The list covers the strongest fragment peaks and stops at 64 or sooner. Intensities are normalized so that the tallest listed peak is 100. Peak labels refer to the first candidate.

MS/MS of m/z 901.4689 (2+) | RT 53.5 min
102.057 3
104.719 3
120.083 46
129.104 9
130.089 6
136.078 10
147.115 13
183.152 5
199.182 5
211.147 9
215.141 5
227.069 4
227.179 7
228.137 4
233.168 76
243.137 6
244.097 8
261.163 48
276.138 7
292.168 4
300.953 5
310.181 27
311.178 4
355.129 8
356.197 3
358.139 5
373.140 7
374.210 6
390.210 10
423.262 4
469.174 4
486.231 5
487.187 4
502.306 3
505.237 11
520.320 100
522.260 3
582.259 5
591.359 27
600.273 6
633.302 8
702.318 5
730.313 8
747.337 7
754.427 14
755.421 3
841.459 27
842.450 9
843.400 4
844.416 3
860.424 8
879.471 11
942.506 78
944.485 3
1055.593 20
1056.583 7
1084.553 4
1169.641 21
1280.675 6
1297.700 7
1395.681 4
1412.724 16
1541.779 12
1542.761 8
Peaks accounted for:
y1	147.115
y2	310.181
y3	423.262
y4	520.320
y5	591.359
y6	754.427
y7	841.459
y8	942.506
y9	1055.593
y10	1169.641
y11	1297.700
y12	1412.724
y13	1541.779
b2	261.163
b3	390.210
b4	505.237
b5	633.302
b6	747.337
b7	860.424
y1-H2O	129.104
y1-NH3	130.089
y2-H2O	292.168
y4-H2O	502.306
y11-NH3	1280.675
b6-NH3	730.313
b7-NH3	843.400
a2	233.168
internal PL-CO	183.152
internal PL	211.147
internal IT	215.141
internal NI	228.137
internal LE	243.137
internal DQ	244.097
internal EDQ-H2O	355.129
internal QNI	356.197
internal DQN	358.139
internal EDQ	373.140
internal PLY	374.210
internal EDQN	487.187
immonium E	102.057
immonium F	120.083
immonium Y	136.078
Putative peptide: FLEDQNITSYAPLYK
Match confidence: secure, 99%
Lower-ranked matches: none found
Calculated mass: 1800.8934 Da
Precursor error: +16.5 ppm
Bond coverage: 13 of 14
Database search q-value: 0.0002
Measured neutral mass: 1800.923 Da

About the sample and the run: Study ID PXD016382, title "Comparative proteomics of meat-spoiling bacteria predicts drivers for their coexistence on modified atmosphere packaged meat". Conditions of this sample: material: bacterial cells; medium: meat simulation medium; time: exponential growth phase. Proteins were subjected to digestion with trypsin. Spectra were acquired by HCD fragmentation; the instrument was Q Exactive HF-X.